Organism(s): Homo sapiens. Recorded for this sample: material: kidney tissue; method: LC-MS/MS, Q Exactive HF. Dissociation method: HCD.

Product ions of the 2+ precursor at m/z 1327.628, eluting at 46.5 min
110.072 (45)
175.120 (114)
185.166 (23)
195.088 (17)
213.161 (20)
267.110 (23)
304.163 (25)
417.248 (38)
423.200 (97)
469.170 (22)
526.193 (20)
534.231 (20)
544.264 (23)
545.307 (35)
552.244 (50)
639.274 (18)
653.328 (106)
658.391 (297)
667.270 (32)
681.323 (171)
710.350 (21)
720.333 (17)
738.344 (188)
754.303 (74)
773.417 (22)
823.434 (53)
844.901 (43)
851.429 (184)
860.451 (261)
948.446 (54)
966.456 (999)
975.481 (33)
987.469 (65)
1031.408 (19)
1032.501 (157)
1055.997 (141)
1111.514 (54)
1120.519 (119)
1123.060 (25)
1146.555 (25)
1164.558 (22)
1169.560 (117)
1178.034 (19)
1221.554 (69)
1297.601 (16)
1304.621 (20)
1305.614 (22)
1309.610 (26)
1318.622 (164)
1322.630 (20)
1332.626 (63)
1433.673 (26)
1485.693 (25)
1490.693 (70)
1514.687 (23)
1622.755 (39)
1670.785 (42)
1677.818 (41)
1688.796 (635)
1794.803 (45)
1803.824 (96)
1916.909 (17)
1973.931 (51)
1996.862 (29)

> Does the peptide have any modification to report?
No modification to report.

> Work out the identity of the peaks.
y(1) +R	175.120
y(2) +E	304.163
y(3) +L	417.248
y(4) +Q	545.307
y(5) +L	658.391
y(6) +D	773.417
y(7) +S	860.451
y(8) +D	975.481
y(9) +G	1032.501
y(10) +H	1169.560
y(11) +Y	1332.626
y(12) +T	1433.673
y(13) +G	1490.693
y(15) +PT	1688.796
y(15)(2+)	844.901
y(16) +D	1803.824
y(17) +I	1916.909
y(18) +G	1973.931
y(18)(2+)	987.469
y(19)(2+) +H	1055.997
y(20)(2+) +E	1120.519
y(21)(2+) +D	1178.034
b(2) +VI	213.161
b(5) +SDE	544.264
b(6) +H	681.323
b(7) +G	738.344
b(8) +I	851.429
b(9) +D	966.456
b(11) +PT	1164.558
b(13) +GT	1322.630
b(14) +Y	1485.693
b(15) +H	1622.755
b(17) +GD	1794.803
b(19) +SD	1996.862
y(15)-H2O	1670.785
y(20)-H2O(2+)	1111.514
b(7)-H2O	720.333
b(9)-H2O	948.446
b(11)-H2O	1146.555
b(13)-H2O	1304.621
a(2)	185.166
a(6)	653.328
a(7)	710.350
a(8)	823.434
prec-H2O(2+)	1318.622
int. HG	195.088
int. EH	267.110
int. HGID	423.200
int. SDEH	469.170
immonium H	110.072
b(13)-H2O M+1	1305.614

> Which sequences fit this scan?
VISDEHGIDPTGTYHGDSDLQLER
Assignment confidence: 99%

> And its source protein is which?
Tubulin beta-4A chain (TUBB4A, P04350), residues 23 to 46 (not unique: other genes encoding it, 1).

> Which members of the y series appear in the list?
y1, y2, y3, y4, y5, y6, y7, y8, y9, y10, y11, y12, y13, y15, y16, y17, y18, y19, y20 and y21.